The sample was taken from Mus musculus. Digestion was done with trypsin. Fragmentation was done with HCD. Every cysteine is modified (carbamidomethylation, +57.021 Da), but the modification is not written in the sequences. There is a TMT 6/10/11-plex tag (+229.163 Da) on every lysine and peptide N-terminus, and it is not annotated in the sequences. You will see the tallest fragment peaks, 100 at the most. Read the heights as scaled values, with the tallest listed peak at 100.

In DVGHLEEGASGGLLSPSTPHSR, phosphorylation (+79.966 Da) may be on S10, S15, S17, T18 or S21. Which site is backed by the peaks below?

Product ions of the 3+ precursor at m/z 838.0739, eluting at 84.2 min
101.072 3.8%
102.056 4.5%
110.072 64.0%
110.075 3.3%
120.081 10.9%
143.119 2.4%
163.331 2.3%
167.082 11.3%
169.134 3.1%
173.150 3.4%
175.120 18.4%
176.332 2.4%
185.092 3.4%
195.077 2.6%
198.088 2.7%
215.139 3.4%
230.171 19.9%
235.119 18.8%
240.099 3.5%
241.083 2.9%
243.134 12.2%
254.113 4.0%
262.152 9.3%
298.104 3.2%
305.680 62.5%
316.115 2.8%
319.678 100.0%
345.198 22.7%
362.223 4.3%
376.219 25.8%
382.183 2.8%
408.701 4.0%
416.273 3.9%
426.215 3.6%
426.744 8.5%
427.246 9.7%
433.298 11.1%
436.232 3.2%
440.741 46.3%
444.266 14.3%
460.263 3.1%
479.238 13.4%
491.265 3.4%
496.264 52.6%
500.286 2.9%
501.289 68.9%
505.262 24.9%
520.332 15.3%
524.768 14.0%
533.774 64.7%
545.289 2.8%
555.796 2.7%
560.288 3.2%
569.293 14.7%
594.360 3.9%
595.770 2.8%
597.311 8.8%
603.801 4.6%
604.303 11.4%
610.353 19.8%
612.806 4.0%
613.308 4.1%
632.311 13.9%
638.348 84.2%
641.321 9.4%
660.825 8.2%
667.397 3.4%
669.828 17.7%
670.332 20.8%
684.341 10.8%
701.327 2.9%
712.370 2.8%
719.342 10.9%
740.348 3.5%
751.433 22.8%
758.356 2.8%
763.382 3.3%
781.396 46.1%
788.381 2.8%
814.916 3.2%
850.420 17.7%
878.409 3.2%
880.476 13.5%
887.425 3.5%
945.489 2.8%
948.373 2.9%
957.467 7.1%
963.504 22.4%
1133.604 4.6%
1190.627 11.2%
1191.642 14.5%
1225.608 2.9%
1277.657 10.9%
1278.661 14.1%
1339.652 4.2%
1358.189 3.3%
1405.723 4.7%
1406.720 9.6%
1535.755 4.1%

The residue carrying it is S15: DVGHLEEGASGGLLS(ph)PSTPHSR. On the basis of y6 at 684.341 and y7 at 781.396, the site that fits is S15, not S17. y5 at 597.311, y6 at 684.341 and y7 at 781.396 can be matched with the modification on S15, but not with it on T18. Looking at b10^2+ at 612.806, b11^2+ at 641.321 and b12^2+ at 669.828, the match is with S15, not with S10.

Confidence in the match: high
What each peak is:
y1: 175.12
y2: 262.15
y4: 496.26
y5: 597.31
y6: 684.34
y7: 781.40
b1: 345.20
b2: 444.27
b3: 501.29
b4: 638.35
b4^2+: 319.68
b5: 751.43
b5^2+: 376.22
b6: 880.48
b6^2+: 440.74
b7^2+: 505.26
b8^2+: 533.77
b9^2+: 569.29
b10^2+: 612.81
b11^2+: 641.32
b12^2+: 669.83
y3-17: 382.18
y4-17: 479.24
y7-18: 763.38
y8-98: 850.42
y9-98: 963.50
y11-98: 1133.60
y12-98: 1190.63
y13-98: 1277.66
y15-98: 1405.72
b8-18^2+: 524.77
b9-18^2+: 560.29
b10-18^2+: 603.80
b11-18^2+: 632.31
b12-18^2+: 660.83
a2: 416.27
a4: 610.35
PS-18 internal: 167.08
PS internal: 185.09
LE-28 internal: 215.14
PH internal: 235.12
LE internal: 243.13
EEG-18 internal: 298.10
EEG internal: 316.12
imm. E: 102.06
imm. H: 110.07
tag ion: 230.17
b10^2+ 13C: 613.31
b12^2+ 13C: 670.33
y13-98 13C: 1278.66